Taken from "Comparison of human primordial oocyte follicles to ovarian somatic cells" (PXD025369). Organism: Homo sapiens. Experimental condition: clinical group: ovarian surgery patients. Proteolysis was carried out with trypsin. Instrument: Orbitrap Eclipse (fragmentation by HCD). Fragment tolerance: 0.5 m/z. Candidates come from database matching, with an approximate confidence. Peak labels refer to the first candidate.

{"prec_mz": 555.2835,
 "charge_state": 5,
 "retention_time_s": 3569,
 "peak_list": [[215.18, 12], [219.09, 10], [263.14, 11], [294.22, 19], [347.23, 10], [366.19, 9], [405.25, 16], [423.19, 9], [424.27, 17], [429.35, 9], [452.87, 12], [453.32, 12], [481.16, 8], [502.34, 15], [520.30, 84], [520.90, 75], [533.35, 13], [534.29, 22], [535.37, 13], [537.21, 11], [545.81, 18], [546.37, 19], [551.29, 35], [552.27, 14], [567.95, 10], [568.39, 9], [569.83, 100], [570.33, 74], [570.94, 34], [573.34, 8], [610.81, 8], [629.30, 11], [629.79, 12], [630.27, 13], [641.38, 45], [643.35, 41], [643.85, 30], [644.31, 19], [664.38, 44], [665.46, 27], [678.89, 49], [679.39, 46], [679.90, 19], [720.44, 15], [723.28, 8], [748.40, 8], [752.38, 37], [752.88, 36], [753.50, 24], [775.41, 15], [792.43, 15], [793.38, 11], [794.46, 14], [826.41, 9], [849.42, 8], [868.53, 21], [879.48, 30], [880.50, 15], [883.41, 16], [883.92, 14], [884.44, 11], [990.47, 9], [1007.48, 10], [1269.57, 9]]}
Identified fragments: 294.22 = y2 +FK; 423.19 = y3 +E; 551.29 = y4 +Q; 664.38 = y5 +I; 792.43 = y6 +Q; 879.48 = y7 +S; 1007.48 = y8 +Q; 1269.57 = y10 +FD; 520.30 = b9^2+; 569.83 = b10^2+ +V; 643.35 = b11^2+ +F; 678.89 = b12^2+ +A; 752.38 = b13^2+ +M(ox); 826.41 = b14^2+ +F; 883.41 = b15^2+ +D; 405.25 = y3-H2O; 533.35 = y4-H2O; 534.29 = y4-NH3; 775.41 = y6-NH3; 990.47 = y8-NH3; 720.44 = b6-NH3; 552.27 = y4 M+1; 880.50 = y7 M+1
ID: KRPQRATSNVFAM(ox)FDQSQIQEFK (prob. 0.99)
Modifications: oxidation on M13
Molecular formula: C121H190N36O37S
Mass error: -0.1 ppm
Order taken from the database: K1-N9, F22-K23